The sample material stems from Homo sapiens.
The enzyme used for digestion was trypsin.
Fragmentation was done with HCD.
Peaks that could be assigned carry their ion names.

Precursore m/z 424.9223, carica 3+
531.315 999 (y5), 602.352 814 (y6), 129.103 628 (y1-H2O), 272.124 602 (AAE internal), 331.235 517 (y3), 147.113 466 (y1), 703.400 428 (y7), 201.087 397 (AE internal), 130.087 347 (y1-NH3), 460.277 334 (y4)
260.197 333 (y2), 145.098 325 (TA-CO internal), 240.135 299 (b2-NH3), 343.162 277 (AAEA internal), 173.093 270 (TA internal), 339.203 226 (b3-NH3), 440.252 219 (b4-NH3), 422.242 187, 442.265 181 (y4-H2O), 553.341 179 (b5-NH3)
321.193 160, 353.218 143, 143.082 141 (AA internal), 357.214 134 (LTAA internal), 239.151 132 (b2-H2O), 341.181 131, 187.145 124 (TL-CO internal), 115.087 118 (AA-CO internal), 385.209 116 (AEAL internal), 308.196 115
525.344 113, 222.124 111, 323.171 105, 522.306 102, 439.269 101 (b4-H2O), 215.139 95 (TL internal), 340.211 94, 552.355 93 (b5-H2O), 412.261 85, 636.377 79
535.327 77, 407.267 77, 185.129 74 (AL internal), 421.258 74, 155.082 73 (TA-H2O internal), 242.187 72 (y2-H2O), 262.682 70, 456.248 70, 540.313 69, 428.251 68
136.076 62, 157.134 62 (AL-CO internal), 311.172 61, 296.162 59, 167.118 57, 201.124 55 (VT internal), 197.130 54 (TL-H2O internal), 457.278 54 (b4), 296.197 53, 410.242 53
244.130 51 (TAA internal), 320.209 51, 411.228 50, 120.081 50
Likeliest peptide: QKVTLTAAEALK (confidence 99%)
Formula: C56H101N15O18
Monoisotopic mass: 1271.7449 Da
Backbone bonds with an ion: 8 of 11
Protein match: Dual specificity tyrosine-phosphorylation-regulated kinase 4 (DYRK4, Q9NR20)
Order taken from the database: Q1-T4